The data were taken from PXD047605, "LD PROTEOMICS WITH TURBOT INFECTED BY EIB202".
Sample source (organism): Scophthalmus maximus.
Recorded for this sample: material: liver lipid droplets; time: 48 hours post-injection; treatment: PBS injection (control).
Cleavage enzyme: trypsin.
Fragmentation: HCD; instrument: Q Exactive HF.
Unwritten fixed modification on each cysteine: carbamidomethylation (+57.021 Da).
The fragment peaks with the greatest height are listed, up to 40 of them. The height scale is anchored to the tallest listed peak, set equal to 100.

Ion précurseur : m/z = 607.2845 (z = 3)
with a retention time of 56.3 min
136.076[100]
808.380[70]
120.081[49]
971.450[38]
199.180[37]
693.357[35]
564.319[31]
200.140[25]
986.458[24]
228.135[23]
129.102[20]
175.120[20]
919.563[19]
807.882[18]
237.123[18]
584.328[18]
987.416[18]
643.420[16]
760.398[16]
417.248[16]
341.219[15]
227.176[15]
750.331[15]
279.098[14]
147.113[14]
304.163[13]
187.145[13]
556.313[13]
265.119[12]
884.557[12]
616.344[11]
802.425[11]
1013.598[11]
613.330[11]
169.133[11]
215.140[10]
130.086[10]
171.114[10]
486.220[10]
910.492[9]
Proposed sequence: TYVQEEVYDEFLER (confident)
Chemical formula: C82H118N18O29; Theoretical neutral mass: 1818.8312 Da; Explained intensity: 57%; Neutral mass: 1818.832 Da; Residues whose order the peaks leave open: T1-Y2, V3-E6
Identified fragments:
m/z 136.08: imm. Y
m/z 808.38: y6
m/z 120.08: imm. F
m/z 971.45: y7
m/z 693.36: y5
m/z 564.32: y4
m/z 200.14: int VQ-CO
m/z 228.14: int VQ
m/z 175.12: y1
m/z 237.12: a2
m/z 417.25: y3
m/z 750.33: b6
m/z 279.10: int YD
m/z 304.16: y2
m/z 265.12: b2
m/z 486.22: y7^2